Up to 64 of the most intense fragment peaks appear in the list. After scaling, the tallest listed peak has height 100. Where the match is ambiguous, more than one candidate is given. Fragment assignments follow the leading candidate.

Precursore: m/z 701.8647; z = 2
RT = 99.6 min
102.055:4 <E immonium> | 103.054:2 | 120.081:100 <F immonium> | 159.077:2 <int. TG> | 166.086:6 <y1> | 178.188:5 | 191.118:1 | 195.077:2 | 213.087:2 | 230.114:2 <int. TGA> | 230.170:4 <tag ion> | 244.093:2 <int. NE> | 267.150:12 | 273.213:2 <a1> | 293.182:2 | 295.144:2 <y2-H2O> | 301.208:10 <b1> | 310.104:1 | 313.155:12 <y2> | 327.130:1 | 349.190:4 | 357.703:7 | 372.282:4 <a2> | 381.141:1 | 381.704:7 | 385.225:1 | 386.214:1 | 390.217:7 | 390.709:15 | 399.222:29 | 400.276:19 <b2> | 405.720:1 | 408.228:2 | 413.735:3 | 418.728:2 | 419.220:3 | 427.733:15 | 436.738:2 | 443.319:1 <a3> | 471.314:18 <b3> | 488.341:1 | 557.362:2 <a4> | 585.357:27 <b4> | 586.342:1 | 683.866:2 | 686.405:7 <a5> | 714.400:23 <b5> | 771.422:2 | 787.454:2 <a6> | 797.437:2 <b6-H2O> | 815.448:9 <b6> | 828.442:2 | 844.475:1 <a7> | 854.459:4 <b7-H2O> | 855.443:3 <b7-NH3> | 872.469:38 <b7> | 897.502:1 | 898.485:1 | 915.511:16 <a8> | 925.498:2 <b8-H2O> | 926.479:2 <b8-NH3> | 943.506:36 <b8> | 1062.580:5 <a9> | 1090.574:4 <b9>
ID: (tmt)-AVANETGAFFF (confidence 99%)
PTMs: a TMT 6/10/11-plex tag on the N-terminus; Elemental formula: C64[13C]4H96N13[15N]O18; Monoisotopic mass: 1401.7132 Da; Mass error: +1.2 ppm; Backbone bonds with an ion: 10 of 10; From protein: Transitional endoplasmic reticulum ATPase (VCP, P55072); Organism: Homo sapiens; Specificity: one end was not made by the enzyme; Residues whose order the peaks leave open: none

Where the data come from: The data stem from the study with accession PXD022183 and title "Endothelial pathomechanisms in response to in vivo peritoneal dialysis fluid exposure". Origin (species): Homo sapiens. Enzymatic digestion was performed using trypsin. Acquired on Q Exactive with HCD.